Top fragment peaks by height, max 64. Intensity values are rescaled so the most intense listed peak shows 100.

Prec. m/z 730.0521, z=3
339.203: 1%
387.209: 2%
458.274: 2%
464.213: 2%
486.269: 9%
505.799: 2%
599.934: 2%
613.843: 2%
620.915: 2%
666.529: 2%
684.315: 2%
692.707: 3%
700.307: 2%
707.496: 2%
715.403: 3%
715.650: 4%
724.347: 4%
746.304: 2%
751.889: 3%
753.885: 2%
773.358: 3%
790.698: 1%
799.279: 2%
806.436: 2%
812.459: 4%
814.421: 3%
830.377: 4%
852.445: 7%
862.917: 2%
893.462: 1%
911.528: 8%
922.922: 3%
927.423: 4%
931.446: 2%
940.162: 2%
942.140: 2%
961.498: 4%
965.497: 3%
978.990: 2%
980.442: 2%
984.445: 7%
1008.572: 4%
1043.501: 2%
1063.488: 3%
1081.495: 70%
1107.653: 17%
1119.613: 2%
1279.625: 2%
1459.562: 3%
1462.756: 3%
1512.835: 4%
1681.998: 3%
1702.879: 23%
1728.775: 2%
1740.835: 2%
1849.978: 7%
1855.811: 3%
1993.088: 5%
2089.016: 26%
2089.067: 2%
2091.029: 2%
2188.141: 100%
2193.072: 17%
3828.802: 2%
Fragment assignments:
m/z 773.36: y8
m/z 830.38: y9
m/z 927.42: y10
m/z 464.21: y10^2
m/z 984.45: y11
m/z 1081.50: y12
m/z 1702.88: y18
m/z 1849.98: y19
m/z 2089.07: y22
m/z 339.20: b4
m/z 486.27: b5
m/z 812.46: b8
m/z 911.53: b9
m/z 1008.57: b10
m/z 1107.65: b11
m/z 1063.49: y12-18
m/z 458.27: a5
m/z 2188.14: prec
Potential peptides:
#1 VPAAFPTKVPVPGPGSGGNGPER (confident)
Chemical formula: C98H154N28O29; Precursor mass error: -4.2 ppm; Matched intensity: 64%; Backbone bonds with an ion: 11 of 22; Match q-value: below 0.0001; Protein: Protein FAM83H (FAM83H, Q6ZRV2); Residues: 632-654; Protein's organism: Homo sapiens; Neutral mass: 2187.134 Da

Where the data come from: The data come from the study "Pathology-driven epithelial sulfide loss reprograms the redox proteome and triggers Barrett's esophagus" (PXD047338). Derived from Homo sapiens. Digestion protease: trypsin. Analysis was carried out on timsTOF Pro 2.